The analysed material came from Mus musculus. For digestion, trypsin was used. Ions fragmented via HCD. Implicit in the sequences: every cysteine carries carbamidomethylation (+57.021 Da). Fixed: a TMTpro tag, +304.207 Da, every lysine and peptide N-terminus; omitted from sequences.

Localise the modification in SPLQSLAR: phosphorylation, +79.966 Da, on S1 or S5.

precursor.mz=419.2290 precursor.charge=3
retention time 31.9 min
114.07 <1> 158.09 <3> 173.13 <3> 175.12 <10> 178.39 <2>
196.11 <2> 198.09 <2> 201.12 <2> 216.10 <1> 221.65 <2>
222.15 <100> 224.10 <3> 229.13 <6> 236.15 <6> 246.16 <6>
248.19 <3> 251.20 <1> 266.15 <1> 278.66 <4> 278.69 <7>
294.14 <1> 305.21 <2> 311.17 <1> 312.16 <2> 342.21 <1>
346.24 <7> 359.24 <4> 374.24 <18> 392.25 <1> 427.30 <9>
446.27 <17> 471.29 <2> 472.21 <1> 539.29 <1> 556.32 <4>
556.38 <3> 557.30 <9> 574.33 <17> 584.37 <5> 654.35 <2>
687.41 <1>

Site = S1; peptide = S(+79.97)PLQSLAR. Localization to S1 is in line with y_4 at 446.27, y_5 at 574.33 and y_6 at 687.41; localization to S5 is not.

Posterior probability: 0.99
Assignments:
- y_1, 175.12
- y_2, 246.16
- y_3, 359.24
- y_4, 446.27
- y_5, 574.33
- y_6, 687.41
- b_1, 472.21
- y_1-NH3, 158.09
- y_2-NH3, 229.13
- y_3-NH3, 342.21
- y_5-H2O, 556.32
- y_5-NH3, 557.30
- y_5-H2O++, 278.66
- b_2-H3PO4, 471.29
- b_3-H3PO4, 584.37
- a_3, 654.35
- intact tag, 305.21